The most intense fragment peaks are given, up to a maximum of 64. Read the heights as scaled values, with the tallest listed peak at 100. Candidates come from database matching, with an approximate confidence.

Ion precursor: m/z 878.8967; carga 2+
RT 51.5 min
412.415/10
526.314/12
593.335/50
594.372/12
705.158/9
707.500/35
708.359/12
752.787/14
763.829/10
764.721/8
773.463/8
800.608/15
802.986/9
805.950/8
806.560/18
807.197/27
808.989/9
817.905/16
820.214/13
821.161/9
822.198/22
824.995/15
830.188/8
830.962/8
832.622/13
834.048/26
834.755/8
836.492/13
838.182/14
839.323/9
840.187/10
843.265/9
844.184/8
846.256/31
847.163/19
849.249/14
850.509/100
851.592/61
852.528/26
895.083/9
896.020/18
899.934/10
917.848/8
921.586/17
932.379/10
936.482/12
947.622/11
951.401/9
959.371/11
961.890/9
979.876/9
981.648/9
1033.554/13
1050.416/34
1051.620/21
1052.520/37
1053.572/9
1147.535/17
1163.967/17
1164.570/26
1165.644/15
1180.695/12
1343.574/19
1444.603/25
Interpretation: NPTTYQMDVNPEGKY, probability 90%
Modified residues: none
Molecular formula: C76H113N19O27S
Mass error: +0.8 ppm
Matched intensity: 8%
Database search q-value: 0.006
Protein: Epidermal growth factor receptor (EGFR, P00533)
Residues: 271-285
Protein's organism: Homo sapiens
Observed mass: 1755.779 Da
Fragment ions:
412.415/10 ?
526.314/12 ?
593.335/50 ?
594.372/12 ?
705.158/9 ?
707.500/35 ?
708.359/12 ?
752.787/14 ?
763.829/10 ?
764.721/8 ?
773.463/8 ?
800.608/15 ?
802.986/9 ?
805.950/8 ?
806.560/18 ?
807.197/27 ?
808.989/9 ?
817.905/16 ?
820.214/13 ?
821.161/9 ?
822.198/22 ?
824.995/15 ?
830.188/8 ?
830.962/8 ?
832.622/13 ?
834.048/26 ?
834.755/8 ?
836.492/13 ?
838.182/14 ?
839.323/9 ?
840.187/10 ?
843.265/9 ?
844.184/8 ?
846.256/31 ?
847.163/19 ?
849.249/14 ?
850.509/100 ?
851.592/61 ?
852.528/26 ?
895.083/9 ?
896.020/18 ?
899.934/10 ?
917.848/8 ?
921.586/17 ?
932.379/10 ?
936.482/12 ?
947.622/11 ?
951.401/9 b8
959.371/11 ?
961.890/9 ?
979.876/9 ?
981.648/9 ?
1033.554/13 ?
1050.416/34 b9
1051.620/21 ?
1052.520/37 ?
1053.572/9 ?
1147.535/17 ?
1163.967/17 ?
1164.570/26 ?
1165.644/15 ?
1180.695/12 ?
1343.574/19 y11
1444.603/25 y12

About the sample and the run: Organism(s): Homo sapiens. Conditions of this sample: material: tumor tissue; clinical group: clear cell renal cell carcinoma; extract: HLA class II peptides (Tü39 and L243 immunoprecipitation). Measurement was carried out with no protease digestion. The instrument in this experiment was LTQ Orbitrap; ions were fragmented by CID.